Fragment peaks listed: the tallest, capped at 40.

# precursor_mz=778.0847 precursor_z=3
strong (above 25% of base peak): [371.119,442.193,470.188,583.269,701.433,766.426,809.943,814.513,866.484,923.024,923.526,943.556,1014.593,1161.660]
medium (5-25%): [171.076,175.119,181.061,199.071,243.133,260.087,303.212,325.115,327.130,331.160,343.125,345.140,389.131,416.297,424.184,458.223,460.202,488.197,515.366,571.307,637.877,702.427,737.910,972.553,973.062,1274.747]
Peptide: ESGDVLLSGAEIFAELGEVIKGV
Reliability: 90%
Calculated monoisotopic mass: 2331.2210 Da; Share of listed intensity explained: 78%; Neutral mass: 2331.232 Da; Residues the ladder does not order: E1-D4, A10-E11, G17-E18, I20-V23
Fragment ions: {"y4": 416.297, "y5": 515.366, "y7": 701.433, "y8": 814.513, "y9": 943.556, "y10": 1014.593, "y11": 1161.660, "y12": 1274.747, "y12^2+": 637.877, "y14^2+": 737.910, "y15^2+": 766.426, "y16^2+": 809.943, "y17^2+": 866.484, "y18^2+": 923.024, "y19^2+": 972.553, "b4": 389.131, "b5": 488.197, "b2-H2O": 199.071, "b4-H2O": 371.119, "b5-H2O": 470.188, "b6-H2O": 583.269, "int. SGAE": 345.140, "y18^2+ isotope": 923.526, "y19^2+ isotope": 973.062}

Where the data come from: Organism: Homo sapiens. Frag. method: HCD.